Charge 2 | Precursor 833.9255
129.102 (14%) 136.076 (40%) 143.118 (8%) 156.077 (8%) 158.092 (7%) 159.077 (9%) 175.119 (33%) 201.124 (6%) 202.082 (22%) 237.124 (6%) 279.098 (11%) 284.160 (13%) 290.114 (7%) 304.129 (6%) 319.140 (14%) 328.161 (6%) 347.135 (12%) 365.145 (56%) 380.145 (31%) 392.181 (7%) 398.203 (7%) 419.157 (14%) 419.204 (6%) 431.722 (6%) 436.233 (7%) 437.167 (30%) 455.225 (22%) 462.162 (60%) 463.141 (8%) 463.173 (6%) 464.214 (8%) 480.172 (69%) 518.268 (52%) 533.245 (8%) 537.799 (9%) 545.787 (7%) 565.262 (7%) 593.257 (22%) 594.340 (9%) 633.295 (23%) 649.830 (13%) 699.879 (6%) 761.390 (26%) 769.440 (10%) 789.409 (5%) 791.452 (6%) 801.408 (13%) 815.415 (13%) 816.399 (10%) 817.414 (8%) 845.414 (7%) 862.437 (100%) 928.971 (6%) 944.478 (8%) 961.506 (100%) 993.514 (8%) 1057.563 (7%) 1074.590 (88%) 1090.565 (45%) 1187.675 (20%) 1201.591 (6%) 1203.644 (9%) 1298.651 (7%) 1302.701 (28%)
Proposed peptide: [+43.0058]-GTYDILVTKDNQTR (confidence 99%)
Mods: carbamylation on the N-terminus
Formula: C70H115N21O26
Theoretical neutral mass: 1665.8322 Da
Protein's organism: Homo sapiens
Measured neutral mass: 1665.836 Da
Order taken from the database: G1-T2, N11-T13
Peak identities:
129.102 (14%)(none) 136.076 (40%)(immonium Y) 143.118 (8%)(none) 156.077 (8%)(none) 158.092 (7%)(y1-NH3+) 159.077 (9%)(none) 175.119 (33%)(y1+) 201.124 (6%)(int. VT) 202.082 (22%)(b2+) 237.124 (6%)(none) 279.098 (11%)(int. YD) 284.160 (13%)(none) 290.114 (7%)(none) 304.129 (6%)(none) 319.140 (14%)(none) 328.161 (6%)(none) 347.135 (12%)(b3-H2O+) 365.145 (56%)(b3+) 380.145 (31%)(int. TYD) 392.181 (7%)(int. YDI) 398.203 (7%)(none) 419.157 (14%)(none) 419.204 (6%)(none) 431.722 (6%)(y7++) 436.233 (7%)(none) 437.167 (30%)(none) 455.225 (22%)(none) 462.162 (60%)(b4-H2O+) 463.141 (8%)(none) 463.173 (6%)(none) 464.214 (8%)(none) 480.172 (69%)(b4+) 518.268 (52%)(y4+) 533.245 (8%)(none) 537.799 (9%)(y9++) 545.787 (7%)(none) 565.262 (7%)(a5+) 593.257 (22%)(b5+) 594.340 (9%)(y10++) 633.295 (23%)(y5+) 649.830 (13%)(none) 699.879 (6%)(none) 761.390 (26%)(y6+) 769.440 (10%)(none) 789.409 (5%)(none) 791.452 (6%)(none) 801.408 (13%)(none) 815.415 (13%)(none) 816.399 (10%)(none) 817.414 (8%)(none) 845.414 (7%)(y7-NH3+) 862.437 (100%)(y7+) 928.971 (6%)(none) 944.478 (8%)(y8-NH3+) 961.506 (100%)(y8+) 993.514 (8%)(none) 1057.563 (7%)(y9-NH3+) 1074.590 (88%)(y9+) 1090.565 (45%)(none) 1187.675 (20%)(y10+) 1201.591 (6%)(none) 1203.644 (9%)(none) 1298.651 (7%)(none) 1302.701 (28%)(y11+)

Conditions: Species of origin: Homo sapiens. Conditions of this sample: clinical group: histologically normal; time: adult; material: natural killer cells; extract: basic reversed-phase peptide fractionation; method: basic reversed-phase fractionation, LTQ Orbitrap Elite; fraction: 27. Digestion of the proteins employed trypsin. The experiment used HCD for fragmentation.